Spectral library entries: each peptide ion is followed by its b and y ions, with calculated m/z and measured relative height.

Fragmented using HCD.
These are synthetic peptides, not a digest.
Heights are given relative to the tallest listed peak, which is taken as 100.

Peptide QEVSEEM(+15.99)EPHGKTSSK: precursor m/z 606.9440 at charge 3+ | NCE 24
pico 258.108 intens. 11 <b2>
pico 357.177 intens. 6 <b3>
pico 421.230 intens. 6 <y8^2>
pico 485.751 intens. 3 <y9^2>
pico 559.269 intens. 10 <y10^2>
pico 623.790 intens. 35 <y11^2>
pico 688.312 intens. 27 <y12^2>
pico 731.828 intens. 100 <y13^2>
pico 781.362 intens. 48 <y14^2>
pico 836.860 intens. 2 <b15^2>
pico 841.453 intens. 2 <y8>
pico 845.883 intens. 6 <y15^2>

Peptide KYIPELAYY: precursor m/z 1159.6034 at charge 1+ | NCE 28
pico 182.081 intens. 1 <y1>
pico 292.166 intens. 2 <b2>
pico 345.145 intens. 6 <y2>
pico 405.250 intens. 20 <b3>
pico 416.182 intens. 1 <y3>
pico 502.302 intens. 2 <b4>
pico 529.266 intens. 5 <y4>
pico 631.345 intens. 19 <b5>
pico 658.308 intens. 1 <y5>
pico 744.429 intens. 36 <b6>
pico 755.361 intens. 100 <y6>
pico 815.466 intens. 54 <b7>
pico 868.445 intens. 14 <y7>
pico 978.529 intens. 40 <b8>
pico 1031.508 intens. 1 <y8>

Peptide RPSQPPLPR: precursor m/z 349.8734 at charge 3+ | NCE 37
pico 136.589 intens. 1 <y2^2>
pico 171.100 intens. 1 <b3^2>
pico 175.119 intens. 43 <y1>
pico 235.130 intens. 1 <b4^2>
pico 241.658 intens. 7 <y4^2>
pico 254.161 intens. 62 <b2>
pico 272.172 intens. 71 <y2>
pico 283.656 intens. 1 <b5^2>
pico 290.184 intens. 7 <y5^2>
pico 341.193 intens. 40 <b3>
pico 385.256 intens. 17 <y3>
pico 469.252 intens. 49 <b4>
pico 482.309 intens. 100 <y4>
pico 566.305 intens. 1 <b5>
pico 579.361 intens. 23 <y5>

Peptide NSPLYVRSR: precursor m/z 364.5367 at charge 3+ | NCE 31
pico 175.119 intens. 11 <y1>
pico 202.082 intens. 8 <b2>
pico 209.630 intens. 1 <y3^2>
pico 259.164 intens. 8 <y4^2>
pico 262.151 intens. 5 <y2>
pico 340.696 intens. 47 <y5^2>
pico 397.238 intens. 100 <y6^2>
pico 418.252 intens. 2 <y3>
pico 445.764 intens. 89 <y7^2>
pico 489.280 intens. 14 <y8^2>
pico 517.320 intens. 3 <y4>
pico 680.384 intens. 9 <y5>
pico 793.468 intens. 4 <y6>

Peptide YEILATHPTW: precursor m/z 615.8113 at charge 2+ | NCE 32
pico 205.097 intens. 6 <y1>
pico 293.113 intens. 100 <b2>
pico 306.145 intens. 6 <y2>
pico 403.198 intens. 28 <y3>
pico 406.197 intens. 17 <b3>
pico 413.216 intens. 1 <y7^2>
pico 519.281 intens. 1 <b4>
pico 540.257 intens. 8 <y4>
pico 641.304 intens. 9 <y5>
pico 691.366 intens. 1 <b6>
pico 712.341 intens. 29 <y6>
pico 825.425 intens. 38 <y7>
pico 828.425 intens. 1 <b7>
pico 938.509 intens. 32 <y8>
pico 1067.552 intens. 7 <y9>

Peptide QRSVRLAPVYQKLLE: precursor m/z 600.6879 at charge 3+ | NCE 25
pico 148.060 intens. 23 <y1>
pico 261.145 intens. 76 <y2>
pico 314.188 intens. 5 <b5^2>
pico 370.730 intens. 2 <b6^2>
pico 374.229 intens. 11 <y3>
pico 406.248 intens. 9 <b7^2>
pico 495.287 intens. 5 <y8^2>
pico 502.324 intens. 7 <y4>
pico 504.309 intens. 24 <b9^2>
pico 585.841 intens. 42 <b10^2>
pico 649.870 intens. 89 <b11^2>
pico 713.917 intens. 100 <b12^2>
pico 714.932 intens. 11 <y12^2>
pico 770.460 intens. 76 <b13^2>
pico 793.445 intens. 2 <y6>
pico 827.002 intens. 7 <b14^2>
pico 989.567 intens. 3 <y8>

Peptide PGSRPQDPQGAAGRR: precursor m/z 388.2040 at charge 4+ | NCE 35
pico 130.085 intens. 2 <y3^3>
pico 175.119 intens. 13 <y1>
pico 265.662 intens. 2 <y5^2>
pico 294.172 intens. 5 <y6^2>
pico 358.202 intens. 5 <y7^2>
pico 369.680 intens. 9 <b7^2>
pico 384.867 intens. 3 <y11^3>
pico 398.215 intens. 9 <b4>
pico 406.728 intens. 100 <y8^2>
pico 459.279 intens. 3 <y4>
pico 465.911 intens. 7 <y13^3>
pico 484.919 intens. 49 <y14^3>
pico 528.271 intens. 2 <y10^2>
pico 576.797 intens. 10 <y11^2>
pico 587.337 intens. 7 <y6>
pico 698.364 intens. 2 <y13^2>
pico 715.396 intens. 3 <y7>
pico 738.353 intens. 5 <b7>